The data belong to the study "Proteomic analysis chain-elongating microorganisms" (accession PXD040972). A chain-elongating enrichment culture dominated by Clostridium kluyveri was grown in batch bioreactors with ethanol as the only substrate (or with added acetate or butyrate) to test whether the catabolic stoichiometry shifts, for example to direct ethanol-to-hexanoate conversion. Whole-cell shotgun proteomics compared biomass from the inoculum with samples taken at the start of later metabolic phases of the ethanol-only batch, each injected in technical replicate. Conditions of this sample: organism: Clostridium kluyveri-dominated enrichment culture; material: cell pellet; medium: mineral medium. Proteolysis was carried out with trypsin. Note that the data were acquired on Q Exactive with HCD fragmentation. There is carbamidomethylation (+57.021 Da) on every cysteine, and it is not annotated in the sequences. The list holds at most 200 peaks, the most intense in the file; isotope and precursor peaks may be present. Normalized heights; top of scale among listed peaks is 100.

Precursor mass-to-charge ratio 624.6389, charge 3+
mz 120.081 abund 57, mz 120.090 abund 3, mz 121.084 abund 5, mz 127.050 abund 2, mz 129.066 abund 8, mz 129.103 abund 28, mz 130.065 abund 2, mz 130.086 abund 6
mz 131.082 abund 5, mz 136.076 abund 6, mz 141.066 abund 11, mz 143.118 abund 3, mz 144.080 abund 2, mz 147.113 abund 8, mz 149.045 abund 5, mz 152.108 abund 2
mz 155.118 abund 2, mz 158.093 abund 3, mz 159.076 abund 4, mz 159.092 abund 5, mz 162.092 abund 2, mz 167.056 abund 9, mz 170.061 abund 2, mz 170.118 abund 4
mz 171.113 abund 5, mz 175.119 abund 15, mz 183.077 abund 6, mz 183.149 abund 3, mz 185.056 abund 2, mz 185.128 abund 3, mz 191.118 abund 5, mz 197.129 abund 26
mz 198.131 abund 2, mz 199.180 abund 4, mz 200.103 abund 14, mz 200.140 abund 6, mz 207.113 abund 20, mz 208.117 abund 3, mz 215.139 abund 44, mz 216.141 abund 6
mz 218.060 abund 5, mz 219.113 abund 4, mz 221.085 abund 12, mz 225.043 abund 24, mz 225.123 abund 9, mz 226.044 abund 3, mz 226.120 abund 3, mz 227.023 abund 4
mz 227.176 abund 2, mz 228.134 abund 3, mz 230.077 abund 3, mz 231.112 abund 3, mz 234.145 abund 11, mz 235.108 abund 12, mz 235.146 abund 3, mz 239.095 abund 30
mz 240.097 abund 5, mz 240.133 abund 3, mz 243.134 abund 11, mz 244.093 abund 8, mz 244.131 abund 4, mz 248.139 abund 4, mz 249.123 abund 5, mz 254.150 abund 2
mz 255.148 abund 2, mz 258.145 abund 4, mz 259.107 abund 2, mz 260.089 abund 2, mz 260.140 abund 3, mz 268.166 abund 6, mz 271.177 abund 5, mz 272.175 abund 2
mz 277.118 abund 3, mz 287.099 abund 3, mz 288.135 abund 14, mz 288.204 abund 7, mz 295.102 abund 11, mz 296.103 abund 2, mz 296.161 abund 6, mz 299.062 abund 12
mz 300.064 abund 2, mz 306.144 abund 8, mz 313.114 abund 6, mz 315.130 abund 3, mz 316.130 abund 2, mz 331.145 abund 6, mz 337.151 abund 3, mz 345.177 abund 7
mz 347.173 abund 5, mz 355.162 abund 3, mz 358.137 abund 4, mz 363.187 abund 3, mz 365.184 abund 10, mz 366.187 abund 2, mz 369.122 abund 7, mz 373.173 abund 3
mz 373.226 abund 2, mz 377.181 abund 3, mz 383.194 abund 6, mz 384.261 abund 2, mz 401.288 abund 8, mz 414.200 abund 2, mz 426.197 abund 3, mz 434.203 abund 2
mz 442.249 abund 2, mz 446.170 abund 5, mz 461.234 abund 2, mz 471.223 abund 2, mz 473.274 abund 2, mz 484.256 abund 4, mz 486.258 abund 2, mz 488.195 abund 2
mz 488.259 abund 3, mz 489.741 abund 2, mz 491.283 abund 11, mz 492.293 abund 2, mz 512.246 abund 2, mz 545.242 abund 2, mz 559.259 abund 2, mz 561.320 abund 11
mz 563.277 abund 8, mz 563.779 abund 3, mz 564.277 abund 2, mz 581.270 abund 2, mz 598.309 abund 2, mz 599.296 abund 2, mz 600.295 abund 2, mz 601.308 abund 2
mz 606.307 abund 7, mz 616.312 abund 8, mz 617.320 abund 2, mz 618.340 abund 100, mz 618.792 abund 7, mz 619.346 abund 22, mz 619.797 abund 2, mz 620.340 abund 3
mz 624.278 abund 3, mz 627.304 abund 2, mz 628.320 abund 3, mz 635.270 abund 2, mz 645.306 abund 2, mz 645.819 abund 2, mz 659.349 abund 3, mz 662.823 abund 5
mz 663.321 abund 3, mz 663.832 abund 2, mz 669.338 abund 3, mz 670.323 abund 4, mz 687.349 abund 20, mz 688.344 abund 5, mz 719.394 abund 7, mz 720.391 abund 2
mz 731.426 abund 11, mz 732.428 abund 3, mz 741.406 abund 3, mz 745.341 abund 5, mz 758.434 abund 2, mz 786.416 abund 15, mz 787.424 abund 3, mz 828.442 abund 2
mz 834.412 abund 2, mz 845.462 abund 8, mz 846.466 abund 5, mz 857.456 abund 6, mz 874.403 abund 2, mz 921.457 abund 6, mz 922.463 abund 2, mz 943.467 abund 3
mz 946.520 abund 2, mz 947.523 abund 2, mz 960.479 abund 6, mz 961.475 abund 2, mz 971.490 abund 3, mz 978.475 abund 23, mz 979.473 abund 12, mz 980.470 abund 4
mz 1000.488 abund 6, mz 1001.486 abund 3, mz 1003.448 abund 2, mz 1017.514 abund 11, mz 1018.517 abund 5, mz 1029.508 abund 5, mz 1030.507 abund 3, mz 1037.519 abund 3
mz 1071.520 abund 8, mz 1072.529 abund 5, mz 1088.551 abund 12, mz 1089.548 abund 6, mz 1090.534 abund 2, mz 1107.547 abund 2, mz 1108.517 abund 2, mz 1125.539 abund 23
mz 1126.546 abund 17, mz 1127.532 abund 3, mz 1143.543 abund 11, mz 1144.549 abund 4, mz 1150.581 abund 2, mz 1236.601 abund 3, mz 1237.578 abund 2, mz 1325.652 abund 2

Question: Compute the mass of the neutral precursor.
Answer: Applying (m/z − 1.00728) × 3 yields 1870.895 Da.

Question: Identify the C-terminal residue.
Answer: The residue is lysine (K).

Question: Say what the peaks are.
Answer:
* 147.113 = y1
* 234.145 = y2
* 363.187 = y3
* 491.283 = y4
* 606.307 = y5
* 719.394 = y6
* 921.457 = y8
* 461.234 = y8²⁺
* 978.475 = y9
* 489.741 = y9²⁺
* 1125.539 = y10
* 563.277 = y10²⁺
* 627.304 = y11²⁺
* 662.823 = y12²⁺
* 243.134 = b2
* 129.103 = y1-H2O
* 130.086 = y1-NH3
* 345.177 = y3-H2O
* 473.274 = y4-H2O
* 1108.517 = y10-NH3
* 618.792 = y11-NH3²⁺
* 225.123 = b2-H2O
* 296.161 = b3-H2O
* 383.194 = b4-H2O
* 215.139 = a2
* 260.089 = int. GSD
* 288.135 = int. ASF-H2O
* 306.144 = int. ASF
* 347.173 = int. FAQ
* 355.162 = int. DKE-H2O
* 373.173 = int. DKE
* 377.181 = int. ASFA
* 434.203 = int. SFAQ
* 486.258 = int. LDKE
* 120.081 = Imm-F
* 121.084 = Imm-F+i
* 216.141 = a2+i
* 235.146 = y2+i
* 563.779 = y10²⁺+i
* 564.277 = y10²⁺+2i
* 663.321 = y12²⁺+i
* 922.463 = y8+i
* 979.473 = y9+i
* 980.470 = y9+2i
* 1126.546 = y10+i

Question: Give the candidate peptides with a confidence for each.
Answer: ELASFAQFGSDLDKESK (almost certain)